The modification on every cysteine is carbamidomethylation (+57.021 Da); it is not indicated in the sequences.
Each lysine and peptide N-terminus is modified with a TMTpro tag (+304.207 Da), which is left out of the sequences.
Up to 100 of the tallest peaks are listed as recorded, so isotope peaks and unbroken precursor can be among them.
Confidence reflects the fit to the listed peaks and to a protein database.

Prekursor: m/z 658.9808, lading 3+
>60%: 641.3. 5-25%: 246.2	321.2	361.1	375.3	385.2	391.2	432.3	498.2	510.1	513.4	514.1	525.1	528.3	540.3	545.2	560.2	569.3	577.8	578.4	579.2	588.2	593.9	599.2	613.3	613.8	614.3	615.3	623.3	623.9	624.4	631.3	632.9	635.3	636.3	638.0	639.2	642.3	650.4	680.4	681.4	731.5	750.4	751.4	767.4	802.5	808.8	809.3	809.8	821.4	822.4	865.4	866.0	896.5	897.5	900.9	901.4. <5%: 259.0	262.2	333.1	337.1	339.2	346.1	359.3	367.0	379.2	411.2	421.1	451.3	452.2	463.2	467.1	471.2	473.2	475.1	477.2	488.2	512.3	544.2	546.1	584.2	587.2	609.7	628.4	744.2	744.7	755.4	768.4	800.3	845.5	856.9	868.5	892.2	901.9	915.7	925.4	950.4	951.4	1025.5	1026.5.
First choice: FEVSEEEADM[Oxidation]ELAR - fairly confident, 90%
PTMs: oxidation on M10; Formula: C77[13C]7H132N18[15N]2O32S; Calculated monoisotopic mass: 1973.9213 Da; Error: -0.4 ppm; Intensity explained: 18%; Bond coverage: 11 of 13; Observed mass: 1973.921 Da; Order not fixed by the main ion series: E2-V3, A13-R14
What each peak is: y_2 (246.2) | y_3 (359.3) | b_1 (452.2) | y_4 (488.2) | b_7^2+ (577.8) | b_8^2+ (613.3) | y_5 (635.3) | b_3 (680.4) | b_3 13C (681.4) | y_6 (750.4) | y_6 13C (751.4) | b_4 (767.4) | b_11^2+ (809.3) | y_7 (821.4) | y_7 13C (822.4) | b_5 (896.5) | y_8 (950.4) | b_6 (1025.5) | b_6 13C (1026.5)

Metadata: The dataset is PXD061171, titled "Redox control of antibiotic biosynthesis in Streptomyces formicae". The sample material stems from Streptomyces formicae. Sample details: material: whole-cell biomass; medium: SFM agar; time: 5 days growth. Digestion: trypsin. The fragmentation method was CID, and the measurements were made on Orbitrap Eclipse. Expect fragment mass errors of up to 0.5 m/z.